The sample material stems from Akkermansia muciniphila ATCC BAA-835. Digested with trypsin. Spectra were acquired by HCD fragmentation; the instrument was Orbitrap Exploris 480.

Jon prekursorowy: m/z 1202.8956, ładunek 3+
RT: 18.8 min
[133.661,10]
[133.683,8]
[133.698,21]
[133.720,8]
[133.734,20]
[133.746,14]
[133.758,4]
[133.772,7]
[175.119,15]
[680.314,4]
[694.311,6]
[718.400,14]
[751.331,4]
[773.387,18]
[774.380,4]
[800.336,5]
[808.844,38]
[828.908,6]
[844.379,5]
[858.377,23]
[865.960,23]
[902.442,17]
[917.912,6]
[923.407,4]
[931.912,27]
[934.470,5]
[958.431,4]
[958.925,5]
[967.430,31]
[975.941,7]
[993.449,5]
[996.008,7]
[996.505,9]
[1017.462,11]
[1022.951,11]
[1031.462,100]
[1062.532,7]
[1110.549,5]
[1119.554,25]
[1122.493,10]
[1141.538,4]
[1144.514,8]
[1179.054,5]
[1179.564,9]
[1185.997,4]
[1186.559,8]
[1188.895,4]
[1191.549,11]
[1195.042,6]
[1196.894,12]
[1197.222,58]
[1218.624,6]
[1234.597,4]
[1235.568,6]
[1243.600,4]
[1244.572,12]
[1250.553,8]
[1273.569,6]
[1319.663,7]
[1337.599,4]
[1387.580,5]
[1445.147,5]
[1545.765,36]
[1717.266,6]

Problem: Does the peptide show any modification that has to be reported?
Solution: No modification to report.

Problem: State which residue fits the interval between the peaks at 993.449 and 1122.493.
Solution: Measured gap 129.044 versus residue mass 129.043: a match to glutamate (E).

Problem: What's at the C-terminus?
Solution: Residue: arginine (R).

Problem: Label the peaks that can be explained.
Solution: {"y1": 175.119, "y6": 718.400, "y8": 934.470, "y10": 1062.532, "y11": 1119.554, "y12": 1218.624, "y13": 1319.663, "y15": 1545.765, "y15 2+": 773.387, "y19 2+": 996.008, "y22 2+": 1110.549, "b8": 993.449, "b9": 1122.493, "b10": 1250.553, "b11 2+": 694.311, "b13 2+": 751.331, "b14 2+": 808.844, "b15 2+": 858.377, "b16 2+": 931.912, "b17 2+": 967.430, "b18 2+": 1031.462, "b20 2+": 1144.514, "b21 2+": 1195.042, "b22 2+": 1244.572, "b27 2+": 1445.147, "y16-NH3 2+": 828.908, "y24-NH3 2+": 1234.597, "b14-NH3 2+": 800.336, "b16-NH3 2+": 923.407, "b17-H2O 2+": 958.431, "b17-NH3 2+": 958.925, "b18-NH3 2+": 1022.951, "b22-H2O 2+": 1235.568, "precursor-H2O 3+": 1196.894, "precursor-NH3 3+": 1197.222, "y19 2+ isotope": 996.505}

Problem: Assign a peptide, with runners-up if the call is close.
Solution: {"NAEQQERHEQHGGDVFAQPETVGGASEGPFNKR": "99%"}